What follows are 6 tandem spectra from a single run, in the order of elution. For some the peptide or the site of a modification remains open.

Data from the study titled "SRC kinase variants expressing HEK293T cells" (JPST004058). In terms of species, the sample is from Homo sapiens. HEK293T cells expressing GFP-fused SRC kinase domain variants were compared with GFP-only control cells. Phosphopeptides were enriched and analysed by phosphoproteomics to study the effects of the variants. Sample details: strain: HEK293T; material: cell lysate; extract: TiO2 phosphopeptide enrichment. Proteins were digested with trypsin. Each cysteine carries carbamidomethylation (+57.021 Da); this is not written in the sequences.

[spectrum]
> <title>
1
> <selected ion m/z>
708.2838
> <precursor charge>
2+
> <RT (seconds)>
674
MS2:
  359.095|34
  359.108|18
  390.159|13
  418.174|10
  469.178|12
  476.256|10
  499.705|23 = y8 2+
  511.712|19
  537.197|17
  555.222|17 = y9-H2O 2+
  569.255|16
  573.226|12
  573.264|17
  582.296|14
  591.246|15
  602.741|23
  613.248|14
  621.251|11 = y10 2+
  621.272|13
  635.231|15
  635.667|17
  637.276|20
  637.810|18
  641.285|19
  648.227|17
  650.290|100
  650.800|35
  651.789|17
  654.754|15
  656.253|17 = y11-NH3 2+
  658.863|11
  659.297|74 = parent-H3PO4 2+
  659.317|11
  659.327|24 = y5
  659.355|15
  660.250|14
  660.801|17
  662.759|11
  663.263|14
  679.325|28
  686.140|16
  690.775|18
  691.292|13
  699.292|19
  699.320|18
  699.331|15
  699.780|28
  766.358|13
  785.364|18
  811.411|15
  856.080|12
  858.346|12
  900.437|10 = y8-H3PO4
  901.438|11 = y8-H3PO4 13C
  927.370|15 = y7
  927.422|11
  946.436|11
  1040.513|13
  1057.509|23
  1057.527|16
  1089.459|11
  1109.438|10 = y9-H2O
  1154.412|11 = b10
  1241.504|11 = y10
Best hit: SSNEATS[Phospho]PYHSR
Confidence: 80%
Not ruled out: SSNEAT[Phospho]SPYHSR (confidence 10%)
The site of the modification is ambiguous.
Source protein: Lysine-specific demethylase 7A (KDM7A, Q6ZMT4) | Taxon: Homo sapiens

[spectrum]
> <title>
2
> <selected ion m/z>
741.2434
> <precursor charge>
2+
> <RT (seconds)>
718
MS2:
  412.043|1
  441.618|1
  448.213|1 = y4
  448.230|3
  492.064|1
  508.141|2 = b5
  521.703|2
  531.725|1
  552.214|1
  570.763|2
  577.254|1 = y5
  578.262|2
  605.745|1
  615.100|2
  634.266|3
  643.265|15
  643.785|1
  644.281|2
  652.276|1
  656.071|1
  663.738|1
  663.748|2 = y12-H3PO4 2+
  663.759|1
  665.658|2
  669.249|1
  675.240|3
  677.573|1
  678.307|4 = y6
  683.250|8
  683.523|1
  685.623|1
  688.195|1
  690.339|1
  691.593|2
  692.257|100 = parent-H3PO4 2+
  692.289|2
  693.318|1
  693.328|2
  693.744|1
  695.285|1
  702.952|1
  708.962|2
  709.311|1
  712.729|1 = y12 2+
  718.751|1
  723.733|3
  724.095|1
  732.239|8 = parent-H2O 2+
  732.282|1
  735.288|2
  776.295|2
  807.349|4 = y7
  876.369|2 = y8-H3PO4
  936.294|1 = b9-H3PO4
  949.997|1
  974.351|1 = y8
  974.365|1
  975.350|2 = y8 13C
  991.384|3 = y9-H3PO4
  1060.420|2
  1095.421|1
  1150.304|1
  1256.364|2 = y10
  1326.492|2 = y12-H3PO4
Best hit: GPAS[Phospho]DS[Phospho]ETEDASR
Confidence: 99%
PTMs: phosphorylation on S4 and phosphorylation on S6 | Theoretical neutral mass: 1480.4756 Da | Source protein: Protein IWS1 homolog (IWS1, Q96ST2) | Taxon: Homo sapiens | Order taken from the database: P2-A3, S4-D5, D10-R13

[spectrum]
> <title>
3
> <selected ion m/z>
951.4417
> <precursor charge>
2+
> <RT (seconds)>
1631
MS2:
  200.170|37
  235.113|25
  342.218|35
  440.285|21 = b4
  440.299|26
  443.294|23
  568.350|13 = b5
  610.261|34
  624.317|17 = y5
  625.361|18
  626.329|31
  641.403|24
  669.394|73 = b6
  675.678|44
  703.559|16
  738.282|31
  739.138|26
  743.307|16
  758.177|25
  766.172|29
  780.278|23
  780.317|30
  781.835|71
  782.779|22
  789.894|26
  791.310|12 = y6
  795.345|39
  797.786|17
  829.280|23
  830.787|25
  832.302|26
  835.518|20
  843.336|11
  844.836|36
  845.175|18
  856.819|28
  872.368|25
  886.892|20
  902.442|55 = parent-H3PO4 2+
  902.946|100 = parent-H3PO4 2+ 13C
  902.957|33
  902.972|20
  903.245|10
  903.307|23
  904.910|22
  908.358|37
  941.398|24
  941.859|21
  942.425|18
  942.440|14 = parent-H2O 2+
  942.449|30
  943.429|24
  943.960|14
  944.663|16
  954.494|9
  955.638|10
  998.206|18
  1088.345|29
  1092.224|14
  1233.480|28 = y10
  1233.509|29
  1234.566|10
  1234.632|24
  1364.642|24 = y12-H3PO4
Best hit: NILVQTPESES[Phospho]PQSHR
Confidence: 85%
Not ruled out: another sequence or form (confidence 15%)
PTMs: phosphorylation on S11 | Theoretical neutral mass: 1900.8680 Da | Source protein: E3 ubiquitin-protein ligase TRIM9 (TRIM9, Q9C026) | Taxon: Homo sapiens | Order taken from the database: N1-V4, P7-E10, P12-R16

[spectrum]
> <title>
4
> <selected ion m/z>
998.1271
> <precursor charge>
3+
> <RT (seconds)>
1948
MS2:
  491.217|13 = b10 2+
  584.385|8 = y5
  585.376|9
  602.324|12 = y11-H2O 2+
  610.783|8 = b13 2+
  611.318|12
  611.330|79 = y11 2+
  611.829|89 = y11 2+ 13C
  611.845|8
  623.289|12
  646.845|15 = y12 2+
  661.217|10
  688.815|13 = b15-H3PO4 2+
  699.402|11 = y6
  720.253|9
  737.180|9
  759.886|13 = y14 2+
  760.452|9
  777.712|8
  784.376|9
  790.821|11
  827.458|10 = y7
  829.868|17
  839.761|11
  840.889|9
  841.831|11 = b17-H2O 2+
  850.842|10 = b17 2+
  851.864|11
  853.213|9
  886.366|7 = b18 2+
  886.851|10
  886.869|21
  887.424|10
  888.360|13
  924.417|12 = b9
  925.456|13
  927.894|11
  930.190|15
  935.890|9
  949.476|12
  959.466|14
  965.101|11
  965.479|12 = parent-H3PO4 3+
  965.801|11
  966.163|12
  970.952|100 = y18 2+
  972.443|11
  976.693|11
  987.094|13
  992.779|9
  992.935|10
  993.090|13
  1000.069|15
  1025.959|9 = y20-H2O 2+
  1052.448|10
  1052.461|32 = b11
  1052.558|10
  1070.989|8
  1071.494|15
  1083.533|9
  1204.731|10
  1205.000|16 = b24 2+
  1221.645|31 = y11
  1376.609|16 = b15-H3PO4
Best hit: SHVEDGDIAGAPASS[Phospho]PEAPPAEQDPVQLK
Confidence: 65%
Not ruled out: SHVEDGDIAGAPAS[Phospho]SPEAPPAEQDPVQLK (confidence 20%)
The site of the modification is ambiguous.
Source protein: Ribosome-binding protein 1 (RRBP1, Q9P2E9) | Taxon: Homo sapiens

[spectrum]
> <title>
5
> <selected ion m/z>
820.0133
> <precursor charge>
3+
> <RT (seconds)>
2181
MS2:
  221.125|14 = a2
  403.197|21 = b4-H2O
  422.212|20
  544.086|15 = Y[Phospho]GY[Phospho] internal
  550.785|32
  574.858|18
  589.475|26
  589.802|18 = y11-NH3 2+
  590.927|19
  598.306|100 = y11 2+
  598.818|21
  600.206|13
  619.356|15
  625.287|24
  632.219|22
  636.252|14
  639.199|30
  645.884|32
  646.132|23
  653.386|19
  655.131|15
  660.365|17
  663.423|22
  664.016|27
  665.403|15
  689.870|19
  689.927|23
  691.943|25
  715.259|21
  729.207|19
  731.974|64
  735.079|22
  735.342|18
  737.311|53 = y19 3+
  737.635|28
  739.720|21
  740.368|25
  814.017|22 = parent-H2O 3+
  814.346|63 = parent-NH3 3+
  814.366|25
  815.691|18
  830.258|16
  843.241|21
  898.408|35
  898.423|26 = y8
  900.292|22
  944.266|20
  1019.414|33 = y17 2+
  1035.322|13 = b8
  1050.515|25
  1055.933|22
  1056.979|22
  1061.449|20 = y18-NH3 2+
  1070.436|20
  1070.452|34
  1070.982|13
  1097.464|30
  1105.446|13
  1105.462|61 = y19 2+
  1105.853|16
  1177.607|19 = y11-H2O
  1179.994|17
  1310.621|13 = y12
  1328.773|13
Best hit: TFATY[Phospho]GY[Phospho]ALDPSLDNHQVSAK
Confidence: 90%
PTMs: phosphorylation on Y5 and phosphorylation on Y7 | Theoretical neutral mass: 2457.0291 Da | Source protein: Pre-mRNA-processing factor 17 (CDC40, O60508) | Taxon: Homo sapiens | Order taken from the database: T1-F2, A3-T4, Y5-A8, P11-L13, D14-K21

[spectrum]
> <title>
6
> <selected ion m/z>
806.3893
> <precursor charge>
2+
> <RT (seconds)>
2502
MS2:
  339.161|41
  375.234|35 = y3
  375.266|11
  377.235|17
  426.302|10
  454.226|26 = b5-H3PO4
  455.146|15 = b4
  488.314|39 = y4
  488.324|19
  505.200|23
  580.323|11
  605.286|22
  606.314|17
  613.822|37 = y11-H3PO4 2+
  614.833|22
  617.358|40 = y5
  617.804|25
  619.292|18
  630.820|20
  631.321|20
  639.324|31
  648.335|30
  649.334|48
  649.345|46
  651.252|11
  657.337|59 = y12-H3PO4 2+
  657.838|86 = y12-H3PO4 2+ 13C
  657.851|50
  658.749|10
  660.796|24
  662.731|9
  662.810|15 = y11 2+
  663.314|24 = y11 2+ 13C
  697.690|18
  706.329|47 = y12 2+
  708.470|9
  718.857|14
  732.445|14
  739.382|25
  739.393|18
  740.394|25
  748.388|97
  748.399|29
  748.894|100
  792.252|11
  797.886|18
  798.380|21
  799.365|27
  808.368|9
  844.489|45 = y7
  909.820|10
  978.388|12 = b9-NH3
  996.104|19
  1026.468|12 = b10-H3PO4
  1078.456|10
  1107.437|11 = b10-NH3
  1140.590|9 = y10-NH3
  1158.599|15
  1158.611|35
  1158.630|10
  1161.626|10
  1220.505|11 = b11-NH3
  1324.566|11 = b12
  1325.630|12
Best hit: SLSS[Phospho]PTDNLELSLR
Confidence: 85%
Not ruled out: SLSSPT[Phospho]DNLELSLR (confidence 15%)
The site of the modification is ambiguous.
PTMs: phosphorylation on S4 | Theoretical neutral mass: 1610.7553 Da | Source protein: ARF GTPase-activating protein GIT1 (GIT1, Q9Y2X7) | Taxon: Homo sapiens | Order taken from the database: S1-L2, P5-D7, N8-L9, L13-R14